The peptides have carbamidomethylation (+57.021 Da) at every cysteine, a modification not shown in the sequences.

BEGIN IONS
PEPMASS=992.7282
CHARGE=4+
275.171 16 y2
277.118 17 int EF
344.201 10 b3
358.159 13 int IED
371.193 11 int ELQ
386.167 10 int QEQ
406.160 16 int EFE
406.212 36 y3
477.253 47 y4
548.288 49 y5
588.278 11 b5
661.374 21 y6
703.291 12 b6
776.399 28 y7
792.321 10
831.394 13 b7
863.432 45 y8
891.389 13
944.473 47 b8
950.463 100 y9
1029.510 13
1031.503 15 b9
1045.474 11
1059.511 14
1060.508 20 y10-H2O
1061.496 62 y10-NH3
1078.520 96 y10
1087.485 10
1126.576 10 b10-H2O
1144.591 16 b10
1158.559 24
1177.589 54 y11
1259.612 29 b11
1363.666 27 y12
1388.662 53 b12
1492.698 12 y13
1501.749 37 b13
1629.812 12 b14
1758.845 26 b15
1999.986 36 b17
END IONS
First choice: MVIEDDKISLDELQEQIAEFEEWVQSSDIAAMQK (prob. 99%)
Chemical formula: C172H271N41O62S2 | Error: +2.1 ppm | Share of listed intensity explained: 91% | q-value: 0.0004 | From protein: Elongation factor 1-beta (SMACR_07431, A0A8S8ZQ80) | Position in protein: 196-229 | Taxon: Sordaria macrospora | Precursor neutral mass: 3966.884 Da

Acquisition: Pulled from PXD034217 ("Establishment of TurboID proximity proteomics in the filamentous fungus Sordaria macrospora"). The sample derives from Sordaria macrospora. Conditions of this sample: material: mycelium; medium: Sordaria Westergaard's medium with 50 nM biotin and 40 mg/L arginine; time: 4 days growth; treatment: biotin boost 10 µM, 30 min; extract: biotin affinity purification (Strep-Tactin). Protease used: trypsin. Spectrometer: Q Exactive HF. Fragments with a clear isotope pattern were recalculated as singly charged ions.